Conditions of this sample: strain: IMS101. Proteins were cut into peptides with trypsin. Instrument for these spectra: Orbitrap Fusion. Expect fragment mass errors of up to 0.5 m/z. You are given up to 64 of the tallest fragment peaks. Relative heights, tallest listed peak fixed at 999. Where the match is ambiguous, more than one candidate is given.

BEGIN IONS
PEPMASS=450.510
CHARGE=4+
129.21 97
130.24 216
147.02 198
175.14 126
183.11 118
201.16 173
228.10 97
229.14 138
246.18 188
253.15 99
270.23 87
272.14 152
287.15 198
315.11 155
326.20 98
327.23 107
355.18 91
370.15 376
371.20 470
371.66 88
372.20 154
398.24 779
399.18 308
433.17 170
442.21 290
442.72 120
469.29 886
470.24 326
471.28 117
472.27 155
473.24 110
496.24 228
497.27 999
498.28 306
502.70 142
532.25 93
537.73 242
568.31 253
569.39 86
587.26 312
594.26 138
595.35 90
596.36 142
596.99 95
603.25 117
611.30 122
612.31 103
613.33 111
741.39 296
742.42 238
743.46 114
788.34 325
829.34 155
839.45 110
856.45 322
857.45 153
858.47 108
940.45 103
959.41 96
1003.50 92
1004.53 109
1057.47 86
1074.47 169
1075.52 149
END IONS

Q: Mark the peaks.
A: 147.02 y1 +K, 246.18 y2 +V, 472.27 y4 +PE, 741.39 y6 +IR, 371.20 y6^2, 856.45 y7 +D, 1003.50 y8 +F, 502.70 y8^2, 1074.47 y9 +A, 537.73 y9^2, 270.23 b2 +RL, 327.23 b3 +G, 398.24 b4 +A, 497.27 b5 +V, 596.36 b6 +V, 228.10 y2-18, 229.14 y2-17, 611.30 y5-17, 839.45 y7-17, 253.15 b2-17, 469.29 a5, 568.31 a6, 498.28 b5 13C, 857.45 y7 13C

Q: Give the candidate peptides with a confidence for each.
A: RLGAVVEAFDIRPEVK - 99%

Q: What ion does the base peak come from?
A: That's b5 at m/z 497.27, in other words the first 5 residues (RLGAV), charge 1+.

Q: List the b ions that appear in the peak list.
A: b2, b3, b4, b5 and b6.

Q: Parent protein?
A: NAD(P) transhydrogenase subunit alpha part 1 (Tery_4705, Q10VQ6), residues 188 to 203.